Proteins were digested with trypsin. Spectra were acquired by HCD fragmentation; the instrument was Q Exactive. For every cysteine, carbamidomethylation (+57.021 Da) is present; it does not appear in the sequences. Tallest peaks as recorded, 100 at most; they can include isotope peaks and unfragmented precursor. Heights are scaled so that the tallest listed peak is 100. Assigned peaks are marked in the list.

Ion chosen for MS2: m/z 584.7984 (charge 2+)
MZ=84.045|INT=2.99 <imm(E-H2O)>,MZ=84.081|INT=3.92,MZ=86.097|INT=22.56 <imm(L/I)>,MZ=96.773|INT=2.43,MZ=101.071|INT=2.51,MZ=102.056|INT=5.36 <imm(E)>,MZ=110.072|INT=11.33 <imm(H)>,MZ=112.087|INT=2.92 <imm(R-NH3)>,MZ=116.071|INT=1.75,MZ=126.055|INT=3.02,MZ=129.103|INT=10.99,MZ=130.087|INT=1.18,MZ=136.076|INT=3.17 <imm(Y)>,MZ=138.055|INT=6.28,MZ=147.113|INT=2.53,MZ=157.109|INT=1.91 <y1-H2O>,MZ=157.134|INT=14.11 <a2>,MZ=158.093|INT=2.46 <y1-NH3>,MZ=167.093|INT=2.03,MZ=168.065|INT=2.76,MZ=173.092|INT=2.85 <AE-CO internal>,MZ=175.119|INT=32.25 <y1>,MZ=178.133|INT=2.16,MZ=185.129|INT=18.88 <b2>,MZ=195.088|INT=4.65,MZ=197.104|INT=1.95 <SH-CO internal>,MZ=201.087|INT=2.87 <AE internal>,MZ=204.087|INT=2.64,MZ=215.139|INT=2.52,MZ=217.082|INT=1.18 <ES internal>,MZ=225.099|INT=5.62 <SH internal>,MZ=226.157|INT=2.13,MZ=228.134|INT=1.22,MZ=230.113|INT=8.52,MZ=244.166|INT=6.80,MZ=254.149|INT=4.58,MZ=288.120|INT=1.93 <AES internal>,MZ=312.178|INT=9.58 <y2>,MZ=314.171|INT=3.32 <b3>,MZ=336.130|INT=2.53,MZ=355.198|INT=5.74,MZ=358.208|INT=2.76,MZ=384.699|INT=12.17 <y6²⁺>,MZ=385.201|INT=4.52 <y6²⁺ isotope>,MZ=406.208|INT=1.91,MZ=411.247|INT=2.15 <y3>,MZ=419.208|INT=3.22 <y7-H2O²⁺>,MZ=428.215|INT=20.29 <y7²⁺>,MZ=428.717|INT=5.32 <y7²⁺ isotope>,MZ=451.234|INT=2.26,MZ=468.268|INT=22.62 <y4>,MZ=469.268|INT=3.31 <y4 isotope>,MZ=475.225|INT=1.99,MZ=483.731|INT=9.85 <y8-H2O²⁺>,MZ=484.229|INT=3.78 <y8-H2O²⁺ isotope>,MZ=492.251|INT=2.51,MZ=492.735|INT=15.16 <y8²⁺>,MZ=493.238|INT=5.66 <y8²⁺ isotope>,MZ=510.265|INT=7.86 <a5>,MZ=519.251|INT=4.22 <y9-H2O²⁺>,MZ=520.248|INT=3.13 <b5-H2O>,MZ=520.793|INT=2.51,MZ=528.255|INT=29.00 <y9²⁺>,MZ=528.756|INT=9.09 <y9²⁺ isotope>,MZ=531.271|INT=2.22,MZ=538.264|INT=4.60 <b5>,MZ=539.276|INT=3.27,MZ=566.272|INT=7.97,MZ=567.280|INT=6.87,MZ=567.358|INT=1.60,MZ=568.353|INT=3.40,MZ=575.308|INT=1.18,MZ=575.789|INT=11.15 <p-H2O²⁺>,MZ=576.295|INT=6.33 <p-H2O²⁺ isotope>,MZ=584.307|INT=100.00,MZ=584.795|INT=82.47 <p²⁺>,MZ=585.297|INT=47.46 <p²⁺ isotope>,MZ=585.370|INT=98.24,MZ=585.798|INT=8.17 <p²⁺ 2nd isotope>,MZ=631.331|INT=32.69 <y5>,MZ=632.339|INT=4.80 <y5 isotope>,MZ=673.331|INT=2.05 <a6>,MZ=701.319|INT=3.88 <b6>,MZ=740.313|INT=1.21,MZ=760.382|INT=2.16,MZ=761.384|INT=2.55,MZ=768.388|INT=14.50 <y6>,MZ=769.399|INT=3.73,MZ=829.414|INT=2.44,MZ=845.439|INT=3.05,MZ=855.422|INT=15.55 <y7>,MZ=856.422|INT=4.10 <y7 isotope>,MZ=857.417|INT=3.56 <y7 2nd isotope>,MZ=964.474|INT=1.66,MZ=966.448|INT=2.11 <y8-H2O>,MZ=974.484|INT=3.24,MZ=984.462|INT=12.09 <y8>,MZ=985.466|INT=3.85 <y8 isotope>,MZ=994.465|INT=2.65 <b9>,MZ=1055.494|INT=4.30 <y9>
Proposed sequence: LAESHYGVHR 99%
Modified residues: none | Theoretical neutral mass: 1167.5785 Da | Explained intensity: 63% | Bonds covered: 9 of 9 | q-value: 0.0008 | Precursor neutral mass: 1167.582 Da | Cleavage: one end was not made by the enzyme | Residues whose order the peaks leave open: none